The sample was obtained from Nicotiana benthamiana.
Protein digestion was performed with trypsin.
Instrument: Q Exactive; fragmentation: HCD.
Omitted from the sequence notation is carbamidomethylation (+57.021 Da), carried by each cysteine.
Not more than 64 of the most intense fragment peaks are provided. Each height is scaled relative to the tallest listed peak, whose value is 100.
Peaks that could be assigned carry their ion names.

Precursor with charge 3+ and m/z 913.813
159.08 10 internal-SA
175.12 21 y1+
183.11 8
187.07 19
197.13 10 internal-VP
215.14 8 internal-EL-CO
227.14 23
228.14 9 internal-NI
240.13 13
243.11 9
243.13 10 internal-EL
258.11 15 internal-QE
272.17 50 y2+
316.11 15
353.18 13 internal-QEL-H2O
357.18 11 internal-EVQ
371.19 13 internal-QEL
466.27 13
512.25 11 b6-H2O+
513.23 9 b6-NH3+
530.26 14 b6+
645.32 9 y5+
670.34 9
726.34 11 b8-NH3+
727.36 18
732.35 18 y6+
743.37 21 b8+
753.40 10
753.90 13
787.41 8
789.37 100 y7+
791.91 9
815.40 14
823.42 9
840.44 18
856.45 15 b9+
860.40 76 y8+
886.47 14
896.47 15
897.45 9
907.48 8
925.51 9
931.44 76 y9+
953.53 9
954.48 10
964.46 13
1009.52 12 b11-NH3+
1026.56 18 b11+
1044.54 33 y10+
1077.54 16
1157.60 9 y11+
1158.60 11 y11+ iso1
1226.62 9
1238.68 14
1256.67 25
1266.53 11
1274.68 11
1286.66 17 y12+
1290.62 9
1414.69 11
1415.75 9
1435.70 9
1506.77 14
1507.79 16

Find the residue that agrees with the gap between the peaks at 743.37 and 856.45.
The match is leucine or isoleucine (L/I): gap 113.08, residue mass 113.08.

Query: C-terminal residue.
R = arginine.

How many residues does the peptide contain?
27 residues.

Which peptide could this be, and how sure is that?
GSASNINVLGIAEVQELLAAGSCNVPR
Estimated probability: 0.90
Next best: none found

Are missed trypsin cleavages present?
Missed sites: 0.

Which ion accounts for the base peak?
The ion at m/z 789.37 is y7+, corresponding to the last 7 residues (GSCNVPR), charge 1+.

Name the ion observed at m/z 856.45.
Assignment for m/z 856.45: b9+, i.e. the first 9 residues (GSASNINVL), charge 1+.

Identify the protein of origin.
Uncharacterized protein LOC104232422 isoform X1 (LOC104232422, A0A1U7WZA3, Nicotiana sylvestris), residues 282 to 308; the same sequence is also encoded elsewhere (other genes: 1).